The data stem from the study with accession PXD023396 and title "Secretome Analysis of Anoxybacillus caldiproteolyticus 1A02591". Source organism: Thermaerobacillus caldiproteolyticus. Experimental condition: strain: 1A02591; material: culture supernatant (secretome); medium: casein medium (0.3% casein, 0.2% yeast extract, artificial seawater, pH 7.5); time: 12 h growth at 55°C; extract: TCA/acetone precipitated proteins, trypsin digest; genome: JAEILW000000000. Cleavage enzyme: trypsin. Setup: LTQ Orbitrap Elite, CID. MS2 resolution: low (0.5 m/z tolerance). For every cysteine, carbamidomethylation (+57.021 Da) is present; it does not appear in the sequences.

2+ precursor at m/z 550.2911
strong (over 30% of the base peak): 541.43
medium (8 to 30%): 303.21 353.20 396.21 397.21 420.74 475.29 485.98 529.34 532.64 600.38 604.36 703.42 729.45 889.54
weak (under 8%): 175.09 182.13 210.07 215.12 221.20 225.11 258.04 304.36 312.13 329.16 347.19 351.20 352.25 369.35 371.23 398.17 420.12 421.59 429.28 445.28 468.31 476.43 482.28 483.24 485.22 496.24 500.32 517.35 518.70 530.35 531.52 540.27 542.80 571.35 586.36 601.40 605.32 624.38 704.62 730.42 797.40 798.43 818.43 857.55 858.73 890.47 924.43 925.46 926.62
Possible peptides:
  ELQEAPEKR: 0.99
PTMs: none; Theoretical neutral mass: 1098.5669 Da; Bonds covered: 7 of 8; Protein: Tyrosine--tRNA ligase (tyrS, A0A7V9Z4E0); Species: Thermaerobacillus caldiproteolyticus; Order taken from the database: P6-E7
Labelled peaks:
175.09	y1
303.21	y2
529.34	y4
600.38	y5
729.45	y6
857.55	y7
429.28	y7^2+
485.98	y8^2+
371.23	b3
500.32	b4
571.35	b5
797.40	b7
925.46	b8
225.11	b2-18
353.20	b3-18
482.28	b4-18
215.12	a2
541.43	precursor-18^2+
530.35	y4 iso1
601.40	y5 iso1
730.42	y6 iso1
798.43	b7 iso1
858.73	y7 iso1
926.62	b8 iso1